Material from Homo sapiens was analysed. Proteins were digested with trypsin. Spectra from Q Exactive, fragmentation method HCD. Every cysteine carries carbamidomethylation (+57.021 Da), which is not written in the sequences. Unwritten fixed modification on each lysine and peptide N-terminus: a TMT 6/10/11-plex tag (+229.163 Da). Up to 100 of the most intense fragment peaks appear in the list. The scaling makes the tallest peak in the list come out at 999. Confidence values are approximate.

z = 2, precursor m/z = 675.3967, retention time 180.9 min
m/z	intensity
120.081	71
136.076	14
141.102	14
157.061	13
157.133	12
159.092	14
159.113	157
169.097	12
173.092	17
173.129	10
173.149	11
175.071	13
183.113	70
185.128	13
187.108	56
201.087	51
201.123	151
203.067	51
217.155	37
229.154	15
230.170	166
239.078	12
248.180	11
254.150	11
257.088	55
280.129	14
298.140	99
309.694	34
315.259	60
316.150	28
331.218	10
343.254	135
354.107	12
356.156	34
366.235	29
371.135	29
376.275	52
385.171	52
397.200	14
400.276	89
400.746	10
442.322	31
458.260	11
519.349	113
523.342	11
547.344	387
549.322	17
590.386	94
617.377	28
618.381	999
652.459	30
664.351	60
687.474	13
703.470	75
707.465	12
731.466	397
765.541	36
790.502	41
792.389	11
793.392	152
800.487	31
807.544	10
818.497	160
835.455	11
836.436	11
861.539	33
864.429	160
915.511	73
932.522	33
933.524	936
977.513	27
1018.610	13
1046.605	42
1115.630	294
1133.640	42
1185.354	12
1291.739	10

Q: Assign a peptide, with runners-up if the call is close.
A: LGFALSDISVV (99%)

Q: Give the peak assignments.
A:
- imm(F), 120.081
- internal AL-CO, 157.133
- internal SV-CO, 159.113
- internal SV-H2O, 169.097
- internal LS-CO, 173.129
- internal SD-CO, 175.071
- internal LS-H2O, 183.113
- internal AL, 185.128
- internal SV, 187.108
- internal LS, 201.123
- internal SD, 203.067
- y2+, 217.155
- intact tag, 230.170
- internal LSD-H2O, 298.140
- a1+, 315.259
- internal LSD, 316.150
- b1+, 343.254
- b2+, 400.276
- a3+, 519.349
- b3+, 547.344
- a4+, 590.386
- b4+, 618.381
- a5+, 703.470
- b5+, 731.466
- a6+, 790.502
- b6-H2O+, 800.487
- b6+, 818.497
- b7-H2O+, 915.511
- b7+, 933.524
- a8+, 1018.610
- b8+, 1046.605
- b9-H2O+, 1115.630
- b9+, 1133.640

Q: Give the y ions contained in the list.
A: y2.

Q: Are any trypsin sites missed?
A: Zero missed sites.

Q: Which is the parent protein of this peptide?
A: Interferon-induced protein 44 (IFI44, Q8TCB0), residues 379 to 389.

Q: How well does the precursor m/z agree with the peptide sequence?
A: Calc. m/z 675.3975, error -1.2 ppm.